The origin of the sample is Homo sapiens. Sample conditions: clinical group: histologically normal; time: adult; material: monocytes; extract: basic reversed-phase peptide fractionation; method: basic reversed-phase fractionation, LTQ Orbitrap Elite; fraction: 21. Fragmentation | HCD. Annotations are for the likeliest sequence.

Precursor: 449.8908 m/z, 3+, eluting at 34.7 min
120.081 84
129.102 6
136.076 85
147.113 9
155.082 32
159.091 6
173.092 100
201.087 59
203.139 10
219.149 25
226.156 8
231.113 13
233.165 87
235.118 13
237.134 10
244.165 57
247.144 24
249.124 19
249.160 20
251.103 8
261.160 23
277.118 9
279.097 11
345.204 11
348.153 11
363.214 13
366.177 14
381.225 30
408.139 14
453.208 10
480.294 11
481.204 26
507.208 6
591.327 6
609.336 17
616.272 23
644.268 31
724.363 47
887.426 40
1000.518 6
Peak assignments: [(147.113, "y1 +K"), (244.165, "y2 +P"), (381.225, "y3 +H"), (480.294, "y4 +V"), (609.336, "y5 +E"), (724.363, "y6 +D"), (887.426, "y7 +Y"), (1000.518, "y8 +L"), (201.087, "b2 +AE"), (348.153, "b3 +F"), (129.102, "y1-H2O"), (226.156, "y2-H2O"), (363.214, "y3-H2O"), (591.327, "y5-H2O"), (173.092, "a2"), (233.165, "int FL-CO"), (235.118, "int HP"), (237.134, "int VH"), (249.124, "int EF-CO"), (251.103, "int YD-CO"), (261.160, "int FL"), (277.118, "int EF"), (279.097, "int YD"), (366.177, "int EVH"), (408.139, "int YDE"), (481.204, "int DEVH"), (507.208, "int YDEV"), (120.081, "imm F"), (136.076, "imm Y")]
Rank 1: AEFLYDEVHPK
Assignment confidence: 99%
Formula: C63H90N14O19
Monoisotopic mass: 1346.6507 Da
Bond coverage: 9 of 10
Precursor neutral mass: 1346.651 Da
Order not fixed by the main ion series: A1-E2